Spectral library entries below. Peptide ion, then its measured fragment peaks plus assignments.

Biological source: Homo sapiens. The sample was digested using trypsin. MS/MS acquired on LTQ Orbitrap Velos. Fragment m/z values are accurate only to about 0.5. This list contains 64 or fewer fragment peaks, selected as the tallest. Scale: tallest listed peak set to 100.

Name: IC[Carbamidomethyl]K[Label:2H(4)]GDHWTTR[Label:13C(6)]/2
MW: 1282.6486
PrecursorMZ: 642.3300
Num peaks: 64
257.03 4
274.09 8 b2
275.08 2
282.12 3 y2
288.12 4
293.10 2
308.11 2
340.15 2
341.20 2
355.11 3
380.12 3
383.19 7 y3
384.19 3
395.18 4
412.15 6
416.21 7
441.21 6
450.49 6
451.40 9 b7^2
452.57 6
453.22 18
505.62 31 y8^2
506.26 10
510.28 18
513.24 6
526.33 7
527.29 9
578.29 21 b5
585.59 33 y9^2
606.08 23
614.34 21
623.38 43
624.35 78
625.24 28
632.51 100
633.48 91
700.27 4
706.31 32 y5
707.31 9 y5+i
709.35 4
710.41 4
715.31 6 b6
778.49 2
784.47 2
785.52 3
787.43 6
788.41 4
807.45 2
821.36 8 y6
842.65 3
851.95 11
872.35 4
877.37 4
878.34 45 y7
879.37 14 y7+i
901.33 4 b7
997.34 4
1002.37 3 b8
1008.38 3
1009.44 5
1010.45 22 y8
1011.43 9 y8+i
1100.51 3
1118.43 4
How sure: 0.99

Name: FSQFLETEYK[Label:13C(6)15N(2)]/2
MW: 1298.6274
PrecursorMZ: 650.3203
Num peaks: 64
207.12 10 a2
235.09 12 b2
258.08 9
276.13 11
280.10 14
308.10 9
318.19 13 y2
345.15 16 b3-18
363.15 13 b3
407.17 11
424.23 17
442.22 19
447.23 11 y3
482.29 10 a4
510.26 19 b4
524.34 48
525.40 12
533.09 55
536.50 18
541.55 13
548.11 53 y4
581.66 19
588.45 26
623.37 35 b5
625.92 39
632.47 42
633.44 31
638.63 39
641.12 84 prec-18^2
677.36 59 y5
701.08 8
706.75 28
707.46 17
720.63 21
721.41 10
752.39 18 b6
762.56 13
770.63 11
771.58 53
789.57 18
790.42 69 y6
820.78 54
821.54 47
835.46 18 b7-18
854.38 19
855.17 17
873.75 18
874.50 13
899.47 21
900.45 12
937.47 100 y7
938.42 8 y7+i
950.47 12
964.45 8 b8-18
982.47 10 b8
1048.50 10 y8-17
1059.45 9
1064.50 29
1065.52 41 y8
1145.52 12 b9
1152.64 17 y9
1160.62 11
1161.55 9
1162.63 11
How sure: 0.99

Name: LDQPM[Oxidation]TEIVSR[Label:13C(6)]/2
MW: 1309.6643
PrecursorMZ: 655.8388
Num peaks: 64
234.13 3
268.17 5 y2
301.16 5
313.20 5
314.20 5
331.21 42
332.21 7
356.20 16 y6^2
357.19 10
367.23 7 y3
424.28 6
427.62 4
441.31 4
452.25 4
469.19 15
477.65 14 y8^2
479.31 4
480.34 6 y4
524.06 7
532.97 38 y9-18^2
533.85 30
542.05 43 y9^2
542.82 11
562.49 8
598.71 14
599.38 8 y10^2
609.37 8 y5
633.50 7
637.17 17
638.07 25
646.12 47
646.98 34
691.39 5
708.49 5
709.40 60
710.39 22
747.43 4
786.66 10
787.65 8
820.38 5
831.46 7 b7
840.54 5 y7-17
841.51 20
842.50 7
863.42 3
875.99 5
890.47 3
946.51 7
953.49 8
954.48 64 y8
955.57 6 y8+i
978.45 100
979.43 55
980.44 14
996.53 5
1010.50 10
1039.52 3
1050.45 3
1065.52 4 y9-17
1066.55 5
1082.57 5 y9
1083.58 4 y9+i
1162.51 4
1163.49 4
How sure: 0.98

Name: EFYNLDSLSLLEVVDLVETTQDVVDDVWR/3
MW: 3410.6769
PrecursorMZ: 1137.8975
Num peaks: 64
361.14 11 y2
649.42 12
690.27 26 y5
789.39 15 y6
888.08 11
895.64 13 y15^2
917.56 11
926.63 12
942.59 11
974.70 11
986.41 12 y8-17
988.16 12
1003.49 16 y8
1007.81 17
1044.35 18
1047.92 18
1073.45 39
1098.16 34
1111.20 24
1111.91 24
1115.64 46 y19^2
1116.66 26
1120.61 49
1121.53 44
1164.62 24 b10-18
1174.87 18
1215.75 20 y21^2
1229.88 19
1230.71 20
1232.63 23 y10
1233.71 22 y10+i
1235.50 20
1277.91 40
1295.59 29 b11
1296.64 18 b11+i
1297.77 17
1312.74 24
1315.82 35 y23^2
1350.03 19
1358.55 21
1359.52 28
1361.98 29 b24^2
1362.73 21
1408.85 24
1424.69 24 b12
1425.81 20 b12+i
1430.01 25 y25^2
1431.29 36
1443.78 92
1462.48 19 y12
1463.69 25
1517.42 13 b27-18^2
1523.37 12
1524.70 12
1526.75 100 b27^2
1619.45 42 b28^2
1620.29 28
1622.60 22 b14
1623.76 20 b14+i
1657.29 11
1837.91 12
1838.80 11
1949.86 23 b17
1950.93 15 b17+i
How sure: 0.99